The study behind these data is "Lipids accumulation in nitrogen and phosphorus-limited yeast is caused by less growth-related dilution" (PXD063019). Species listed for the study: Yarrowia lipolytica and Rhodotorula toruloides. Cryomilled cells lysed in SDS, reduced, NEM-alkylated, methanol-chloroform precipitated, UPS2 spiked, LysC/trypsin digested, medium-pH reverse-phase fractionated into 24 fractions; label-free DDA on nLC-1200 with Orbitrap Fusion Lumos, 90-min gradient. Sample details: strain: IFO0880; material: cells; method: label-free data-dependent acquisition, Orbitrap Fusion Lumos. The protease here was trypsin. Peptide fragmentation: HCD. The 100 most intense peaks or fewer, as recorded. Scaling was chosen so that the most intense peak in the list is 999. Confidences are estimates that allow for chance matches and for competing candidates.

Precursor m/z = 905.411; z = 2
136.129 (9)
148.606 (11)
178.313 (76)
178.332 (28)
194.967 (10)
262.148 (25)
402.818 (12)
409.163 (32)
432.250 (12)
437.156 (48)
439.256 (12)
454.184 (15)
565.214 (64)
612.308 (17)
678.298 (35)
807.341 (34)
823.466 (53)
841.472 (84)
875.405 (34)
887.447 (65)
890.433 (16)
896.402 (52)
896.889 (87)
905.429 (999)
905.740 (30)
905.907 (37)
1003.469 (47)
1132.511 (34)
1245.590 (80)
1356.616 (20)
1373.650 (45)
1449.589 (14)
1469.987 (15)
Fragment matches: y2 (262.148); a4 (409.163); y4 (432.250); b4 (437.156); internal MGHQ (454.184); b5 (565.214); b6 (678.298); b7 (807.341); y8 (875.405); precursor-H2O²⁺ (896.402); precursor-NH3²⁺ (896.889); y9 (1003.469); y10 (1132.511); y11 (1245.590); y12-NH3 (1356.616); y12 (1373.650); b13 (1449.589)
Likeliest peptide: (-17.03)-QMGHQLEQGEQEAVSR
P(correct): 99%
Mods: cyclisation to pyroglutamate on the N-terminus; Share of listed intensity explained: 31%; Bonds covered: 8 of 15; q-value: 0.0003; Order taken from the database: Q1-H4, G9-E12, S15-R16